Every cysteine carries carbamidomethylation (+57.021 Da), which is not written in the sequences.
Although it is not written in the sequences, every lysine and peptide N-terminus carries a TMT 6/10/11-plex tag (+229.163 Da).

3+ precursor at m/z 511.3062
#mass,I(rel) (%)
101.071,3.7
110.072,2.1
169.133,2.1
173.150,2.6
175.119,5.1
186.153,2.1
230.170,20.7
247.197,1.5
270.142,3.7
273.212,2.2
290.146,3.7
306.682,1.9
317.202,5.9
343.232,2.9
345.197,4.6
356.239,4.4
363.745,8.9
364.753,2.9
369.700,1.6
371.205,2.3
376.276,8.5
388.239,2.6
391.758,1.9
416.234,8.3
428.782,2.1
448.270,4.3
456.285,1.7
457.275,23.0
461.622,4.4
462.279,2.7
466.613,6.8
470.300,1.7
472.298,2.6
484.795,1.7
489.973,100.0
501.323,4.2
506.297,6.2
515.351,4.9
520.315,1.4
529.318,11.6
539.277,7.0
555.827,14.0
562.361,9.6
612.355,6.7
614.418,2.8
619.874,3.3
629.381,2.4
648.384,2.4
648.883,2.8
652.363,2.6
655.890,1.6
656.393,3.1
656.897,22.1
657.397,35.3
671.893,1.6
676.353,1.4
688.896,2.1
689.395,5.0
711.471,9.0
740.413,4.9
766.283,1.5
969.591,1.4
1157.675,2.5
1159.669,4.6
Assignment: DALM[Oxidation]QPVRK 99%
Mods: oxidation on M4
Chemical formula: C61[13C]8H120N16[15N]2O18S
Calculated mass: 1530.8958 Da
Intensity explained: 48%
Backbone bonds with an ion: 6 of 8
From protein: Vacuolar protein sorting 4 homolog B (Vps4b, A0ABK0L781)
Location: 364-372
Species: Rattus norvegicus
Explained peaks: 376.276 = y(1); 364.753 = y(4)^2+; 428.782 = y(5)^2+; 345.197 = b(1); 416.234 = b(2); 529.318 = b(3); 676.353 = b(4); 515.351 = y(2)-NH3; 614.418 = y(3)-NH3; 711.471 = y(4)-NH3; 356.239 = y(4)-NH3^2+; 612.355 = b(4)-CH4SO; 740.413 = b(5)-CH4SO; 317.202 = a(1); 388.239 = a(2); 501.323 = a(3); 489.973 = parent-CH4SO^3+; 101.071 = imm Q; 230.170 = cleaved tag

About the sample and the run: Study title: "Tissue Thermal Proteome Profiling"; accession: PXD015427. organism=Rattus norvegicus. Peptides were produced with trypsin as the protease. Run on Q Exactive, fragmented with HCD.